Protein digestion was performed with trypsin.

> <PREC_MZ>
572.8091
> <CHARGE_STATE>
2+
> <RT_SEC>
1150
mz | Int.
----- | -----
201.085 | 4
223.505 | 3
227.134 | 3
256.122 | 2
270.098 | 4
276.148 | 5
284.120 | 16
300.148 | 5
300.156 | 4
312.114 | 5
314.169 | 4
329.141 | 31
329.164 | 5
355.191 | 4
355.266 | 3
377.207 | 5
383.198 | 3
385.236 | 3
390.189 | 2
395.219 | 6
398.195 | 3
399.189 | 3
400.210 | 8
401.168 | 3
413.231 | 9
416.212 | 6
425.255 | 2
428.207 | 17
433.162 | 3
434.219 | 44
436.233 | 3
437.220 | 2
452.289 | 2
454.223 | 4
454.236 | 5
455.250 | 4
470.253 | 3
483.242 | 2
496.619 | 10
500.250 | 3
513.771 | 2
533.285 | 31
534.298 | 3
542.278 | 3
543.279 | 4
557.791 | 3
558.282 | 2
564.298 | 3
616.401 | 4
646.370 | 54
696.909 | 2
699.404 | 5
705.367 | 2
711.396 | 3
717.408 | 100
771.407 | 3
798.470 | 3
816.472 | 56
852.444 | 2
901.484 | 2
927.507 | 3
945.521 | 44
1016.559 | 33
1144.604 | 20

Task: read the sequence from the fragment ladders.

The precursor m/z of 572.8091 at charge 2+ translates to a neutral mass of 1143.604 Da.

From a start of water plus a proton (19.018), the y ions read from the C-terminal end:
y2 276.148: +257.130 = a gap that fits A + W, or E + K, or R + T (order open)
y3 377.207: +101.059 = T
y4 434.219: +57.012 = G
y5 533.285: +99.066 = V
y6 646.370: +113.085 = L/I
y7 717.408: +71.038 = A
y8 816.472: +99.064 = V
y9 945.521: +129.049 = E
y10 1016.559: +71.038 = A
Difference between MH+ and the last y ion: 128.05 = A with the terminal +57.02

b series (read from the N-terminus; start 1.007, a proton):
b ion 329.141: +328.134 = a stretch that the mass alone does not identify
b ion 428.207: +99.066 = V
b ion 711.396: +283.189 = a stretch that the mass alone does not identify

Together the steps give [Carbamidomethyl]-AAEVALVGT[257.130], with each open stretch written as its mass. Any L could be I.

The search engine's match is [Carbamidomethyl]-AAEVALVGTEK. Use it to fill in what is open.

The gap of 257.130 is EK, calculated 257.138.
Total: 1143.614 Da calculated, 1143.604 Da from the precursor.

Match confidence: 0.85
Fragment assignments: 201.085: int. AE, 276.148: y2, 329.141: b3, 377.207: y3, 416.212: y4-H2O, 428.207: b4, 434.219: y4, 533.285: y5, 564.298: precursor-NH3++, 646.370: y6, 699.404: y7-H2O, 711.396: b7, 717.408: y7, 798.470: y8-H2O, 816.472: y8, 927.507: y9-H2O, 945.521: y9, 1016.559: y10, 1144.604: precursor